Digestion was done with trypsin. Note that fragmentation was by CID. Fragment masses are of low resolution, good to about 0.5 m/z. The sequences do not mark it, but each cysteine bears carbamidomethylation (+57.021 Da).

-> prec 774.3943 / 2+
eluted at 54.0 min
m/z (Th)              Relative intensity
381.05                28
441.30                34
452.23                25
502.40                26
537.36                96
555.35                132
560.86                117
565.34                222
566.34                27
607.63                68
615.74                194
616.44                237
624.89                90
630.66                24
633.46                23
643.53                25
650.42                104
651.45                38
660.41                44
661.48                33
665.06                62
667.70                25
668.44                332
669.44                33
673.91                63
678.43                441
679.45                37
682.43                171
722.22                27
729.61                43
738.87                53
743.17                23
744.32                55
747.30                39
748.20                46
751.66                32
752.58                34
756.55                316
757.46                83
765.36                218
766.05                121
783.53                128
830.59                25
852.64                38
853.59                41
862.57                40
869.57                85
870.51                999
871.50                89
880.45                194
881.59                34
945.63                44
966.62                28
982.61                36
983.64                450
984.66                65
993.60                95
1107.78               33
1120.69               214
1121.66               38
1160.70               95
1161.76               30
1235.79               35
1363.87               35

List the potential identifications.
ALDQHISDLNQQR[+10.0083]
Confidence: near certain, 99%

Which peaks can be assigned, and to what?
870.51 = y7 | 983.64 = y8 | 678.43 = b6 | 668.44 = y5 | 565.34 = b5 | 1120.69 = y9 | 880.45 = b8 | 682.43 = y11^2+ or b12^2+ | 555.35 = y4 | 783.53 = y6 | 560.86 = y9^2+ | 650.42 = y5-H2O or a6 | 537.36 = a5 or y4-H2O | 993.60 = b9 | 624.89 = y10^2+ | 871.50 = y7 13C | 984.66 = y8 13C | 660.41 = b6-H2O | 862.57 = b8-H2O | 1121.66 = y9 13C | 679.45 = b6 13C | 1235.79 = b11 | 441.30 = y3 | 881.59 = b8 13C | 669.44 = y5 13C | 966.62 = y8-NH3 | 566.34 = b5 13C